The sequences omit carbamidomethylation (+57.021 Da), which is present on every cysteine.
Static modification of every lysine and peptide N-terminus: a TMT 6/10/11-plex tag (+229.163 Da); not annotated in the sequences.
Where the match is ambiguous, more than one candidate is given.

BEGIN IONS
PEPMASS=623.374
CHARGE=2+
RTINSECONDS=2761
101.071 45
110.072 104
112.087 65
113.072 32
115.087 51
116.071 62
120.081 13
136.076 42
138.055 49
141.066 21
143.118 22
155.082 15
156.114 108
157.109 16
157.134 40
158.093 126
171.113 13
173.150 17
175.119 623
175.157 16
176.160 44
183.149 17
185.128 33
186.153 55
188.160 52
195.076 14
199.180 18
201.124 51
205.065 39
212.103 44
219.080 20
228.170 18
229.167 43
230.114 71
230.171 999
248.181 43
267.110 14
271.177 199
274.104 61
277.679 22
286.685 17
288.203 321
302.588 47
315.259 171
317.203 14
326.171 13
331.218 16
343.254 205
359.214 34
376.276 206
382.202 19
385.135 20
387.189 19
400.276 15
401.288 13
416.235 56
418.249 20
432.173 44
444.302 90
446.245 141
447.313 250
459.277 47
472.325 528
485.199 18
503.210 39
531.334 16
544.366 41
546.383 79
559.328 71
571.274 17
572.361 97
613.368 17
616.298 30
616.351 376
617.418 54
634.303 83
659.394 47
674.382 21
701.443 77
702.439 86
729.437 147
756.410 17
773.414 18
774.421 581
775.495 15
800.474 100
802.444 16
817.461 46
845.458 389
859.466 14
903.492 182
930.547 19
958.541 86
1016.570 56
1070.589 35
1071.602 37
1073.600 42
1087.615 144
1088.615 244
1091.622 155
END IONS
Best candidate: ITQSN(deam)AILR
Match probability: 99%
Mods: deamidation on N5
Chemical formula: C51[13C]4H97N14[15N]O17
Theoretical neutral mass: 1244.7291 Da
Intensity explained: 57%
Bond coverage: 8 of 8
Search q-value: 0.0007
Neutral mass: 1244.733 Da
Assigned peaks:
imm. Q 101.071
imm. R-17 112.087
y1-18 157.109
internal AI-28 157.134
y1-17 158.093
y1 175.119
internal AI 185.128
internal TQ-18 212.103
internal TQ 230.114
intact tag 230.171
y2-17 271.177
internal SN(deam)A 274.104
y2 288.203
a1 315.259
b1 343.254
internal SN(deam)AI 387.189
y3 401.288
internal TQSN(deam) 432.173
b2 444.302
y4 472.325
a3 544.366
b3 572.361
b4 659.394
y6 674.382
b5-18 756.410
b5 774.421
y7 802.444
a6 817.461
b6 845.458
y8 903.492
a7 930.547
b7 958.541

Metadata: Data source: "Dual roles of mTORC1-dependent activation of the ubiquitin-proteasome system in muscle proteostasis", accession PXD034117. Sample origin: Mus musculus. Sample conditions: material: skeletal muscle. Digestion enzyme: trypsin. Data were collected on Q Exactive HF.